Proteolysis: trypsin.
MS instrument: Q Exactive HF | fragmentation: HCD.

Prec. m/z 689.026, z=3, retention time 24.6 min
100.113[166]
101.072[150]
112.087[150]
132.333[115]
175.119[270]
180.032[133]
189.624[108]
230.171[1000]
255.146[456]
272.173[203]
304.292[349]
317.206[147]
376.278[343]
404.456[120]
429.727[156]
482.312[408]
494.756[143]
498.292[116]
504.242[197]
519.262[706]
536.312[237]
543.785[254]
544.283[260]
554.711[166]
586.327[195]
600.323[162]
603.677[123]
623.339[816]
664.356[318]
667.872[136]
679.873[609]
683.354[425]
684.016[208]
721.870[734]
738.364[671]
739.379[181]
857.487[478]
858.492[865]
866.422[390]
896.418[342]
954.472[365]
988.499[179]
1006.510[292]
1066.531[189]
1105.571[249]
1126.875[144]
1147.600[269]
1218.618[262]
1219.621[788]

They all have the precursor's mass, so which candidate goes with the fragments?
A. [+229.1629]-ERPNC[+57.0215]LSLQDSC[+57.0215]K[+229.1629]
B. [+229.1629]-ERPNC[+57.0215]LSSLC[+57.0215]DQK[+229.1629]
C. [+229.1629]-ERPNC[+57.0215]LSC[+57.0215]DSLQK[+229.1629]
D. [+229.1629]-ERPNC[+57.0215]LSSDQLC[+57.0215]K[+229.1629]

A, [+229.1629]-ERPNC[+57.0215]LSLQDSC[+57.0215]K[+229.1629].

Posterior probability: 0.99
Fragment ions: 230.171 (whole tag), 623.339 (y3+), 721.870 (b10++), 738.364 (y4+), 683.354 (p-NH3+++), 866.422 (y5+), 376.278 (y1+), 664.356 (b9++), 544.283 (b7++ M+1), 543.785 (b7++), 536.312 (y2+), 1066.531 (y7+), 600.323 (b8++), 101.072 (imm(Q)), 112.087 (imm(R-NH3)), 498.292 (b2-NH3+)